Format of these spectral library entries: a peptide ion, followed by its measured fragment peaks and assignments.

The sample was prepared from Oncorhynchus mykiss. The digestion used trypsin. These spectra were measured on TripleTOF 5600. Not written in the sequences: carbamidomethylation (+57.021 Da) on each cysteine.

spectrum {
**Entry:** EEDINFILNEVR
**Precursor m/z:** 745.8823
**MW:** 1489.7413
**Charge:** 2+
# mass/charge	relative abundance	annotation
201.129	136
217.134	136
241.081	91	b2-18
262.119	136	int NF
274.193	167
284.135	76
309.138	61
338.093	92
343.155	75
344.146	61
356.114	259	b3-18
374.120	229	b3
375.191	90
403.220	94
441.205	168
469.199	62	b4-18
490.264	76
507.263	120
517.281	219	y4
584.212	76	b5-17
630.352	719	y5
699.389	175
706.358	76
708.387	76
721.328	76
730.325	91
743.441	535	y6
748.359	105
777.397	92
812.468	75
890.502	448	y7
891.487	91
905.463	242
987.507	142	y8-17
1004.549	999	y8
1117.639	138	y9
1177.592	75
1232.650	336	y10
1235.591	121
1350.652	92
}
Posterior probability: 99%

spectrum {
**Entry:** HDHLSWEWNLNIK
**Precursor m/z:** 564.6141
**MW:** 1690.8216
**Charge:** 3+
# mass/charge	relative abundance	annotation
201.124	377
227.110	174
228.125	203
249.160	203
253.105	209
258.151	414
276.160	205
286.141	274
372.145	480	b3-18
391.180	171
439.205	169
453.195	274	b7^2
481.212	171
487.320	272	y4
503.232	274	b4
504.267	169
550.286	171
572.263	308	b5-18
590.260	377	b5
601.364	308	y5
618.357	169
662.340	206
683.256	218
698.383	171
706.847	169
731.435	171
758.324	205	b6-18
776.321	276
787.450	999	y6
788.877	580
789.368	310
846.306	169
898.477	240	y7-18
899.522	270
900.508	237
905.365	203	b7
916.489	345	y7
935.498	340
959.383	234
1413.677	341
}
Posterior probability: 99%

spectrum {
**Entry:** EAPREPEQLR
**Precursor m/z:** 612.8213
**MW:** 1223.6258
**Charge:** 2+
# mass/charge	relative abundance	annotation
211.122	248
221.077	248
249.116	248
254.146	372
268.993	248
281.049	248
283.045	248
339.200	248
355.071	620
356.077	999
357.065	464
454.241	372	b4
504.264	496	y8-17^2
507.241	455
512.784	372
548.798	65
583.280	372	b5
603.809	992	precursor-18^2
610.328	496
642.354	372	y5
659.254	372
661.218	248
724.361	248
771.379	751
771.430	503
805.415	248
809.360	255
832.453	248
885.412	248
937.431	372	b8
1007.514	372	y8-17
1022.486	372
1050.511	496	b9
1095.584	565	y9
1207.631	372
1217.444	132
}
Posterior probability: 99%

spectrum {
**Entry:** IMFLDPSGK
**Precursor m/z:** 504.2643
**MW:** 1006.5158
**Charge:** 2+
# mass/charge	relative abundance	annotation
201.130	36
204.130	26	y2
214.111	26
215.138	36
217.138	333	a2
219.081	35
227.171	44
232.126	44
233.170	54
245.131	135	b2
251.119	65
291.173	62
370.210	71	y4-18
372.186	44
376.184	44	int FLD
388.220	363	y4
389.231	35
392.198	36	b3
409.218	53
473.238	35	int FLDP
507.227	27	int MFLD
532.332	36
572.293	134
616.326	108	y6
620.313	44	b5
694.380	56
719.360	170
722.364	75
763.400	999	y7
778.416	71
779.405	63
781.419	44
790.392	216
793.438	35
795.412	27
821.425	125
893.445	35
894.446	350	y8
895.463	62
1025.500	35
}
Posterior probability: 99%